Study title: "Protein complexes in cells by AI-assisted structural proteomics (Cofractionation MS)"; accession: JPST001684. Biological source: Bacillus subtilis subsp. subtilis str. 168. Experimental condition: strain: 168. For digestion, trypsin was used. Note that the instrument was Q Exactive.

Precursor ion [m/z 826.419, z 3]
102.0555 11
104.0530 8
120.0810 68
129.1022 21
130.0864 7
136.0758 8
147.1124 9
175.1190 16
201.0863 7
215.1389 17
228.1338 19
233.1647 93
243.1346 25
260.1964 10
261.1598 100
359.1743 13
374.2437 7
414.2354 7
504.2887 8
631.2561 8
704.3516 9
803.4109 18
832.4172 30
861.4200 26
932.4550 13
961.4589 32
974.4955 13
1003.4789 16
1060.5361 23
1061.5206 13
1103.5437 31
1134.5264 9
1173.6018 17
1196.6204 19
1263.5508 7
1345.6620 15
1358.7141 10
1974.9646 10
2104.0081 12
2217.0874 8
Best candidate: LFIEDSGELN(deam)GKIVEGAGETLER - more likely than not
Precursor neutral mass: 2476.235 Da
What each peak is: 102.0555 -> Imm-E, 120.0810 -> Imm-F, 175.1190 -> y1, 215.1389 -> internal TL, 233.1647 -> a2, 243.1346 -> internal IE, 261.1598 -> b2, 374.2437 -> b3, 414.2354 -> internal LN(deam)GK, 704.3516 -> y6, 832.4172 -> y8, 961.4589 -> y9, 1060.5361 -> y10, 1173.6018 -> y11, 1974.9646 -> y19, 2104.0081 -> y20, 2217.0874 -> y21